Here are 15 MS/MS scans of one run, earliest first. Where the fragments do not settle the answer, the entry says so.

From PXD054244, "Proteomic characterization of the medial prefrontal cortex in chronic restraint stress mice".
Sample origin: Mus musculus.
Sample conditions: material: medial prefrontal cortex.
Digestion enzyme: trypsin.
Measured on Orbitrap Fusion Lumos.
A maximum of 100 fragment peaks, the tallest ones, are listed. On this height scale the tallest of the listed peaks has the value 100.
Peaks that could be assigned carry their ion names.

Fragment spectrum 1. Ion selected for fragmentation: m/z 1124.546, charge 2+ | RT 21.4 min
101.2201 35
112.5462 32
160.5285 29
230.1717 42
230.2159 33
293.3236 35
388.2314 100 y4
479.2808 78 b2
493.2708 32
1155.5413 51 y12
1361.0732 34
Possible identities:
#1 [TMTpro]-SSPGGASTGSPGPGSQEDVGGR (60%)

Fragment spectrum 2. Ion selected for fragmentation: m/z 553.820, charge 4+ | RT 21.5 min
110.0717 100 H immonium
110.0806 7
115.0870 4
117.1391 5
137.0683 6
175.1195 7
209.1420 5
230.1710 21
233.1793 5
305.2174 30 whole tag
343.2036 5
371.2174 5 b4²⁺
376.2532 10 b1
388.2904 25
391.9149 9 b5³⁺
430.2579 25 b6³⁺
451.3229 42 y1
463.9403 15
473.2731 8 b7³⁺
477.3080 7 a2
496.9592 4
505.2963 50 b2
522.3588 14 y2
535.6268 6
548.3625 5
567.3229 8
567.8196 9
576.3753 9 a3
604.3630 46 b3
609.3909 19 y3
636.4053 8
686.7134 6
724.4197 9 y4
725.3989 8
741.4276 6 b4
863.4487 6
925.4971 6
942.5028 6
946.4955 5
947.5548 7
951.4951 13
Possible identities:
#1 [TMTpro]-AEVHK[TMTpro]DEADSAK[TMTpro] (99%)
Molecular formula: C77[13C]21H161N19[15N]6O31
Share of listed intensity explained: 66%
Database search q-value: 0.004

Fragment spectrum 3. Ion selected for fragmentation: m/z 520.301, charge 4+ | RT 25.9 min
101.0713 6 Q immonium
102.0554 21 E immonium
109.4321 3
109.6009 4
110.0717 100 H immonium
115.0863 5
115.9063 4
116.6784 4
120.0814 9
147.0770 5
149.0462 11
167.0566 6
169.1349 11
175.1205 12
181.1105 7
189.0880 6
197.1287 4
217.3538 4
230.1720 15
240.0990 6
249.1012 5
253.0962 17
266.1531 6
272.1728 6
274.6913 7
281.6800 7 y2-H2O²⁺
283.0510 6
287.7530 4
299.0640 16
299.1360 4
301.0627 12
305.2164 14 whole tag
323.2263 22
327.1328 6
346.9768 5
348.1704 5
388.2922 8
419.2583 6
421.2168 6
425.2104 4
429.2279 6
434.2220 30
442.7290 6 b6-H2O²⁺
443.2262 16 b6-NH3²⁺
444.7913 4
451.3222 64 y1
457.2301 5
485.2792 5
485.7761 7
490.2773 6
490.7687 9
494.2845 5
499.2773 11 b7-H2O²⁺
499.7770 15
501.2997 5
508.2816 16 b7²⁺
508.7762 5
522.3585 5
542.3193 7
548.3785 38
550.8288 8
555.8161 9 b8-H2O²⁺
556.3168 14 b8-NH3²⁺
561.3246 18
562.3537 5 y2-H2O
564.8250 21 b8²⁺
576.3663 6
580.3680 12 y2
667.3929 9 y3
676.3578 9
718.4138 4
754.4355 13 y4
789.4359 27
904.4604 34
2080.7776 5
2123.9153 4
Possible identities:
#1 [TMTpro]-QHSSGTLLPVSSEK[TMTpro] (90%)
Molecular formula: C78[13C]14H154N20[15N]4O29
Share of listed intensity explained: 40%
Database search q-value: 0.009

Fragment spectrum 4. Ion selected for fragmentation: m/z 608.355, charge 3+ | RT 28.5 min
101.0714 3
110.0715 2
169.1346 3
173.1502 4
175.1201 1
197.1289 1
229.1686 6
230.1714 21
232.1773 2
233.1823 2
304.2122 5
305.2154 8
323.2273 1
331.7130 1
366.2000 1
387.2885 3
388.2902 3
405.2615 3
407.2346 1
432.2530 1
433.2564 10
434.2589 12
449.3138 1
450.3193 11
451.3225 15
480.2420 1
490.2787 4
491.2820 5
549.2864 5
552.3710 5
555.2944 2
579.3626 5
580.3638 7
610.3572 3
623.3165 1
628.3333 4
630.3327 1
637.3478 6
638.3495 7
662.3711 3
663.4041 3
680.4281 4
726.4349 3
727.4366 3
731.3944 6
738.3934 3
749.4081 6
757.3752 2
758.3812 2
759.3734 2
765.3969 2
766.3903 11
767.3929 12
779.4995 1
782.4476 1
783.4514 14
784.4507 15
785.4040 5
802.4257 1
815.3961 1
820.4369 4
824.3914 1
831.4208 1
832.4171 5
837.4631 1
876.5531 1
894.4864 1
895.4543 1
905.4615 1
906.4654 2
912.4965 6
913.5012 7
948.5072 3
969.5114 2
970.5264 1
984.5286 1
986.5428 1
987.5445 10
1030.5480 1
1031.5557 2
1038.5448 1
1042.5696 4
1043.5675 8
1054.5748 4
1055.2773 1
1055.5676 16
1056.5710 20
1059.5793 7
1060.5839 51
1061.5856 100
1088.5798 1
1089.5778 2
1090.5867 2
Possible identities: unknown

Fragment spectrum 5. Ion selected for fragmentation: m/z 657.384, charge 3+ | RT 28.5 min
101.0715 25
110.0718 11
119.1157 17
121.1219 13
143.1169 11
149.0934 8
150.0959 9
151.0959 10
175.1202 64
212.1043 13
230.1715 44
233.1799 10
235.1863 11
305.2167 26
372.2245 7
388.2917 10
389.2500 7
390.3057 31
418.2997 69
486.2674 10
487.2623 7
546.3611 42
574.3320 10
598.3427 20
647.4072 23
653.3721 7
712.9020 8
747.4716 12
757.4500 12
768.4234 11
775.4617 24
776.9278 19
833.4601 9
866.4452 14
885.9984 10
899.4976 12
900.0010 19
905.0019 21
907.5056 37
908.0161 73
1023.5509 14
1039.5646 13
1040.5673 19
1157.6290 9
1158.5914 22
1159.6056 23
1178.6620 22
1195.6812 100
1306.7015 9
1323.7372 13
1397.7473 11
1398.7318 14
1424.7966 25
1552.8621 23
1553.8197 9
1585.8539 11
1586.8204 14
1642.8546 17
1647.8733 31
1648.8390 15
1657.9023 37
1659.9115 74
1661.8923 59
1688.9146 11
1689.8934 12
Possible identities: none found

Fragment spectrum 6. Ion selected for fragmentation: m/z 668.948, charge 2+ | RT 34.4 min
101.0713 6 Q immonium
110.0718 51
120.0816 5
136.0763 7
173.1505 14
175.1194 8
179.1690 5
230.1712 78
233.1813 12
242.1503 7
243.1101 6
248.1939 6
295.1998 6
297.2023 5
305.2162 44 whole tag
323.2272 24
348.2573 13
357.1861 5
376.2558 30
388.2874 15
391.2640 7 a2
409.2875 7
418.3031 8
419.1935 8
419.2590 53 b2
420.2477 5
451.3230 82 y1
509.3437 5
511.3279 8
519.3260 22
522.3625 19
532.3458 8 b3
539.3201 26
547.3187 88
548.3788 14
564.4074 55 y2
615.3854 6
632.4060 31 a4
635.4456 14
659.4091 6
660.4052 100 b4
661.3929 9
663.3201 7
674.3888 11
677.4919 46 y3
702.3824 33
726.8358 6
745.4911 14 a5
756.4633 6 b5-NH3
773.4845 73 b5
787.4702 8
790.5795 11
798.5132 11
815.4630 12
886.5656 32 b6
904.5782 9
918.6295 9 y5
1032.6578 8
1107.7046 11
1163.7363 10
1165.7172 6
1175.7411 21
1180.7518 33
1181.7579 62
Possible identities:
#1 [TMTpro]-GGIQILK[TMTpro] (40%)

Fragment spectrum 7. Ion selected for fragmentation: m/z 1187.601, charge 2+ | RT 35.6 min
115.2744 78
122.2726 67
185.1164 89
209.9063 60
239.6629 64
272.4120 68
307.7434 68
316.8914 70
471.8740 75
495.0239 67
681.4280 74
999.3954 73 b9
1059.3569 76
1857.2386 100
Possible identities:
#1 [Acetyl]-MEESNPAPTSC[Carbamidomethyl]TSK[TMTpro]GK[TMTpro] (60%)

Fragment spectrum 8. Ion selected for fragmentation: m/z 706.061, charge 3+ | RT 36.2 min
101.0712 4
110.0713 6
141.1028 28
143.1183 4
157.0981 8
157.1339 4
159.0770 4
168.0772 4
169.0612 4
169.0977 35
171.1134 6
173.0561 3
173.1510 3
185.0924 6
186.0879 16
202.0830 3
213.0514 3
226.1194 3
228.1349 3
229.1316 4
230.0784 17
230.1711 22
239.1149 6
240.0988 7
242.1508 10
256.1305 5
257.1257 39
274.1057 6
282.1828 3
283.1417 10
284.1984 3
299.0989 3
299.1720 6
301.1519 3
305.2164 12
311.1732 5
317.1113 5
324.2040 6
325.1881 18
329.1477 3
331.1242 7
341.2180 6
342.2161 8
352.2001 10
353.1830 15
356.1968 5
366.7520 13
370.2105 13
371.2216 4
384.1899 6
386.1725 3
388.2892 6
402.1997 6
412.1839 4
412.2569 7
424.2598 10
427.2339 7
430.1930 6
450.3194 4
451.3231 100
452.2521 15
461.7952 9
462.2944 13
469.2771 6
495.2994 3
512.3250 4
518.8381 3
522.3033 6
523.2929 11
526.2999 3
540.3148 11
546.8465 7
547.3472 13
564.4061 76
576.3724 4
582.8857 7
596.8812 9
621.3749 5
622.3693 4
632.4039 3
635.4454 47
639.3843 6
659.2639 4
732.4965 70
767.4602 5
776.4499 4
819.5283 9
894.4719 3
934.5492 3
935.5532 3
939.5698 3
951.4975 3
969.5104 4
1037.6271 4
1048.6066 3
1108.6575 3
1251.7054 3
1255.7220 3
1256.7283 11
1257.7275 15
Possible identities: none found

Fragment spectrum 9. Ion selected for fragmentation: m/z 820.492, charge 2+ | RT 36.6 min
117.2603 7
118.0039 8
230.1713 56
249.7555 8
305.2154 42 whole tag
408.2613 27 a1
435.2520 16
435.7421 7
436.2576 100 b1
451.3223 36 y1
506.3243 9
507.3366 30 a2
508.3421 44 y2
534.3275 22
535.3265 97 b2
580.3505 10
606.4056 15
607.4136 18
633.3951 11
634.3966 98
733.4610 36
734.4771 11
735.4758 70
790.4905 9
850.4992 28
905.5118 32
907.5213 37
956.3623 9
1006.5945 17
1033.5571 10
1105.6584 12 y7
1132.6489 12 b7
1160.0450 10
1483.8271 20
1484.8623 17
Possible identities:
#1 [TMTpro]-MVDQQLLGK[TMTpro] (45%)

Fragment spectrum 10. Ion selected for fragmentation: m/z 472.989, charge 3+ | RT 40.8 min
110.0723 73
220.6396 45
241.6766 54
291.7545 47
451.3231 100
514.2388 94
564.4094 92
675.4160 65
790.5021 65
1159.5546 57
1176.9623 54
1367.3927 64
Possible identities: no peptide assigned

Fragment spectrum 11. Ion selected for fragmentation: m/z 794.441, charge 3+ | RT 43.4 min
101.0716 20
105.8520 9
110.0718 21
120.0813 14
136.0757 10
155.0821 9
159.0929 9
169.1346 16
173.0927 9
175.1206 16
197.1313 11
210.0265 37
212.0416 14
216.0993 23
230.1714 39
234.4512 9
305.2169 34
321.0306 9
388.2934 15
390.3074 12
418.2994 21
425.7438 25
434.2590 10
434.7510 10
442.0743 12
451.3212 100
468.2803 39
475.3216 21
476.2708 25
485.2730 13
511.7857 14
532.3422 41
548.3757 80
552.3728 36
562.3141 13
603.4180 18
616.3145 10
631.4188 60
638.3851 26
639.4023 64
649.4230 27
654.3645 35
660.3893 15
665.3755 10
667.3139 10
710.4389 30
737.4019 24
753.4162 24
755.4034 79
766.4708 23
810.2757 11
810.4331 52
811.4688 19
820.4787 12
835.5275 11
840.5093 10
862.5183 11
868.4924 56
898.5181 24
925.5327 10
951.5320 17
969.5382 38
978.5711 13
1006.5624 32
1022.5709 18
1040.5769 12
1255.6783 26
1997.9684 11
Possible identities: not identified

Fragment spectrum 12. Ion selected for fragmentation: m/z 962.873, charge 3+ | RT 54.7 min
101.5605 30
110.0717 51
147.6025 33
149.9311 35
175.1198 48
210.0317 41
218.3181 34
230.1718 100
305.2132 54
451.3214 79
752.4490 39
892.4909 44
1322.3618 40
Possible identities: not identified

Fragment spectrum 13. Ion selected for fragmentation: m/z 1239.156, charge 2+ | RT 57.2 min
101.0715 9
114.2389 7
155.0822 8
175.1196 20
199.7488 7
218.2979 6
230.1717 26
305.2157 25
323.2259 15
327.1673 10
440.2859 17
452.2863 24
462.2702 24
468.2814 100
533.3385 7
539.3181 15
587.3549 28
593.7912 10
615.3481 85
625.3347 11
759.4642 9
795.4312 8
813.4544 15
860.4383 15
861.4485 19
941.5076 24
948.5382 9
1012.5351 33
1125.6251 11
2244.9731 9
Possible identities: none found

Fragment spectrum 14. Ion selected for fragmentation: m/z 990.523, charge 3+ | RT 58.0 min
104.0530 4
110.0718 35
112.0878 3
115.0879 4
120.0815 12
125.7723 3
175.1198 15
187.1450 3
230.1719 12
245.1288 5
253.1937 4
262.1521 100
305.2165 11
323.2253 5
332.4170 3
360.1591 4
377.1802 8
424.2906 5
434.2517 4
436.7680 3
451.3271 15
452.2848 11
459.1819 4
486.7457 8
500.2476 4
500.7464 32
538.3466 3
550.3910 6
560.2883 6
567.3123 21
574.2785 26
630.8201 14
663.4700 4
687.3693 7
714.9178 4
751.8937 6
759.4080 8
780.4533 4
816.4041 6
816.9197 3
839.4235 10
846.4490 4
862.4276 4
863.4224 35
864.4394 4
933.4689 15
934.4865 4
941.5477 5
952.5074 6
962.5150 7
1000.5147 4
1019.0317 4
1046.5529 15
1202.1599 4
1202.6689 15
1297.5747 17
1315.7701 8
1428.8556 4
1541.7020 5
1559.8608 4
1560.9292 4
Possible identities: none found

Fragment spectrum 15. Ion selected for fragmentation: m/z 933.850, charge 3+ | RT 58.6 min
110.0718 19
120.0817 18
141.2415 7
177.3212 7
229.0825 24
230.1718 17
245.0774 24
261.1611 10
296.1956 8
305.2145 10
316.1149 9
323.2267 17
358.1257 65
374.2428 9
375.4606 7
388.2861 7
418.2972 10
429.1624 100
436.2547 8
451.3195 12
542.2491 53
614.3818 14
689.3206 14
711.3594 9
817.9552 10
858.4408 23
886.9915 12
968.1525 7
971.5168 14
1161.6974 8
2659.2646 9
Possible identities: unknown